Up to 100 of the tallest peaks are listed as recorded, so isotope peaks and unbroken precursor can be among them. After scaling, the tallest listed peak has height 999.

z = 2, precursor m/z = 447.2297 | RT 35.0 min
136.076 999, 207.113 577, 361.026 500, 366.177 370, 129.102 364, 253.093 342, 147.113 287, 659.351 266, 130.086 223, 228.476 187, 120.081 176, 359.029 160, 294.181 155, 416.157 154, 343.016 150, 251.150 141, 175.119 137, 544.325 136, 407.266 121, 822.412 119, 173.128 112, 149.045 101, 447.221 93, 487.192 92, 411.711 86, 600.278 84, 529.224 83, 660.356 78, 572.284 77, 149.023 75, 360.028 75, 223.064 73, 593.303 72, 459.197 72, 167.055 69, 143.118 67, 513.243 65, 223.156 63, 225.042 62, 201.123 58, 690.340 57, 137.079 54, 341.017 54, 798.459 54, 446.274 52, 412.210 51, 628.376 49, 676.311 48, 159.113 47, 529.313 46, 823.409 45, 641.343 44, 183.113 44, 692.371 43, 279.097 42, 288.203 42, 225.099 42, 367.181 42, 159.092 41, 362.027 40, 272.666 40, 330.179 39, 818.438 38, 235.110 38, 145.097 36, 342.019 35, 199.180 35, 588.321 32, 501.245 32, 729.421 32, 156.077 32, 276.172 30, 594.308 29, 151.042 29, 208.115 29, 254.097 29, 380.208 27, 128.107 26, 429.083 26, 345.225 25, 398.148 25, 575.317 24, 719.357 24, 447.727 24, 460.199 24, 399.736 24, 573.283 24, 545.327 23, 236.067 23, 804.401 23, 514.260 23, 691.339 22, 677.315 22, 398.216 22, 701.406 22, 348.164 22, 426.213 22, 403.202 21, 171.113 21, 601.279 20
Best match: AYDHLFK (confidence 99%)
PTMs: none
Formula: C43H60N10O11
Share of listed intensity explained: 63%
Explained peaks:
  120.08 imm F
  129.10 y1-H2O
  130.09 y1-NH3
  136.08 imm Y
  137.08 imm Y isotope
  147.11 y1
  207.11 a2
  208.12 a2 isotope
  223.16 internal HL-CO
  225.10 internal DH-CO
  235.11 b2
  251.15 internal HL
  253.09 internal DH
  254.10 internal DH isotope
  272.67 y4++
  276.17 y2-H2O
  279.10 internal YD
  294.18 y2
  330.18 y5++
  366.18 internal DHL
  367.18 internal DHL isotope
  398.22 internal HLF
  403.20 y6-NH3++
  407.27 y3
  411.71 y6++
  412.21 y6++ isotope
  416.16 internal YDH
  459.20 a4
  460.20 a4 isotope
  487.19 b4
  513.24 internal DHLF
  544.33 y4
  545.33 y4 isotope
  572.28 a5
  573.28 a5 isotope
  600.28 b5
  601.28 b5 isotope
  641.34 y5-H2O
  659.35 y5
  660.36 y5 isotope
  804.40 y6-H2O
  822.41 y6
  823.41 y6 isotope
Likely interfering peptide: VSSVFKDEATVR [z=3] - y1 175.12, y4 446.27, y5 575.32, y6 690.34, y7 818.44

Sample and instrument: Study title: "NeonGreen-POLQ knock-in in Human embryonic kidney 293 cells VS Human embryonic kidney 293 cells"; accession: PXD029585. organism=Homo sapiens. The proteins were cleaved with trypsin. MS/MS on Orbitrap Exploris 480, fragmentation by HCD.